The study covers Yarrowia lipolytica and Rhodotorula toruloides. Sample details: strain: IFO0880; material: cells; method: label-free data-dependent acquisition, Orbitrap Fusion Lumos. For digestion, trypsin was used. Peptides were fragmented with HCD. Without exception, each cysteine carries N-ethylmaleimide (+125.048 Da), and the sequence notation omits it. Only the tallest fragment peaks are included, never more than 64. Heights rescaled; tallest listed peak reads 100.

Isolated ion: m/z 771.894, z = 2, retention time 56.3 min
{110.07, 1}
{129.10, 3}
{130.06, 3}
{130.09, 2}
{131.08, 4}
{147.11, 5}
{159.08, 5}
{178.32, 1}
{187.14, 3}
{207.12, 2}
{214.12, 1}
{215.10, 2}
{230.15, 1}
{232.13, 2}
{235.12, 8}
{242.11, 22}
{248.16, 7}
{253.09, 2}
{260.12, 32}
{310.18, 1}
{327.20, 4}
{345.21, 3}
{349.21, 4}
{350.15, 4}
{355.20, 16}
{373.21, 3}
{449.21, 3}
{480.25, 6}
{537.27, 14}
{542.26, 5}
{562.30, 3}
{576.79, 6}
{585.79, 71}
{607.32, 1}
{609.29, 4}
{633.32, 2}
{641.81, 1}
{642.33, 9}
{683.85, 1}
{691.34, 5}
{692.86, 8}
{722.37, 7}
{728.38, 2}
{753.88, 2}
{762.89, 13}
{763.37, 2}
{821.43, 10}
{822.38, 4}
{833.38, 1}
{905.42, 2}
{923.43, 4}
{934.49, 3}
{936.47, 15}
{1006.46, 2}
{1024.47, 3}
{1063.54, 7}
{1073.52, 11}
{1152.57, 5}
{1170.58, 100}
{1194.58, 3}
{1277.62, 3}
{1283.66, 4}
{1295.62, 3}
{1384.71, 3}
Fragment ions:
* 110.07 = Imm-H
* 129.10 = y1-H2O
* 130.09 = y1-NH3
* 131.08 = a2
* 147.11 = y1
* 159.08 = b2
* 207.12 = internal PH-CO
* 215.10 = internal DV
* 230.15 = y2-H2O
* 232.13 = a3
* 235.12 = internal PH
* 242.11 = b3-H2O
* 248.16 = y2
* 253.09 = internal HD
* 260.12 = b3
* 345.21 = a4
* 349.21 = y3
* 350.15 = internal PHD
* 355.20 = b4-H2O
* 373.21 = b4
* 449.21 = internal PHDV
* 480.25 = y4
* 537.27 = y9++
* 562.30 = internal PHDVL
* 576.79 = y10-H2O++
* 585.79 = y10++
* 607.32 = b6
* 609.29 = y5
* 633.32 = y11-H2O++
* 642.33 = y11++
* 683.85 = y12-H2O++
* 691.34 = internal PHDVLE
* 692.86 = y12++
* 722.37 = y6
* 728.38 = y13++
* 762.89 = parent-H2O++
* 763.37 = parent-NH3++
* 934.49 = b9
* 936.47 = y8
* 1063.54 = b10
* 1073.52 = y9
* 1152.57 = y10-H2O
* 1170.58 = y10
* 1194.58 = b11
* 1277.62 = b12-H2O
* 1283.66 = y11
* 1295.62 = b12
* 1384.71 = y12
Potential peptides:
1) SATLPHDVLEMTTK, secure
PTMs: none | Chemical formula: C66H111N17O23S | Calculated monoisotopic mass: 1541.7759 Da | Matched intensity: 90% | Bond coverage: 12 of 13 | Observed mass: 1541.773 Da